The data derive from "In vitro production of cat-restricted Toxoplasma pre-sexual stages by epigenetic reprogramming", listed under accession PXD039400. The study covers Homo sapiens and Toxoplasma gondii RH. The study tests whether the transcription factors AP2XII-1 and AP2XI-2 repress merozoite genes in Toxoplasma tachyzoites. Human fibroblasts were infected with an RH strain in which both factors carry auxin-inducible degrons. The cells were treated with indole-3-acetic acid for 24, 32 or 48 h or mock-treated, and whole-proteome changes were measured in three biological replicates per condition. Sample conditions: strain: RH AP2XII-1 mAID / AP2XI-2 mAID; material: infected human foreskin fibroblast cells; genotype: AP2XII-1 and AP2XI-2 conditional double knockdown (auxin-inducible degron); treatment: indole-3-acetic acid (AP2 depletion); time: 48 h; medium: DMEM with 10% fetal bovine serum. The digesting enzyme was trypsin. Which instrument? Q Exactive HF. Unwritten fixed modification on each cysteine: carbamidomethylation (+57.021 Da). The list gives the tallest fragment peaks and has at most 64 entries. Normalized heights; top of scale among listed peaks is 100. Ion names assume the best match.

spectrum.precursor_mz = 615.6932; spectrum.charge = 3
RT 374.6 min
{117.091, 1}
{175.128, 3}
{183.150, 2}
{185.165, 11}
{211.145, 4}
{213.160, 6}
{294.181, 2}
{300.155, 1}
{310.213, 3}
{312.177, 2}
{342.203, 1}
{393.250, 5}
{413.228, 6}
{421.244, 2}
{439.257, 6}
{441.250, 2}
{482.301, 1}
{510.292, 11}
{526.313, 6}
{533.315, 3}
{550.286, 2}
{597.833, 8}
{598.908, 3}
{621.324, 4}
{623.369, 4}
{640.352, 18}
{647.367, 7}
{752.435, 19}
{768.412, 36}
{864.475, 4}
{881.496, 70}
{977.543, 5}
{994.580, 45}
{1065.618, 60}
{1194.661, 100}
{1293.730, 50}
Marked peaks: y2+ +HR at 312.177; y3+ +T at 413.228; y4+ +L at 526.313; y5+ +N at 640.352; y6+ +Q at 768.412; y7+ +L at 881.496; y7++ at 441.250; y8+ +I at 994.580; y9+ +A at 1065.618; y9++ at 533.315; y10+ +E at 1194.661; y10++ at 597.833; y11+ +V at 1293.730; y11++ at 647.367; y13++ +PL at 752.435; b2+ +VL at 213.160; b3+ +E at 342.203; b4+ +P at 439.257; y7-NH3+ at 864.475; b4-H2O+ at 421.244; a2+ at 185.165; internal PL-CO at 183.150; internal PL at 211.145; internal VEA at 300.155; internal PLV at 310.213; internal PLVEA at 510.292
Possible sequences:
#1 VLEPLVEAILQNLTHR, 0.99
Modified residues: none
Error: +3.1 ppm
Intensity explained: 94%
Bonds covered: 13 of 15
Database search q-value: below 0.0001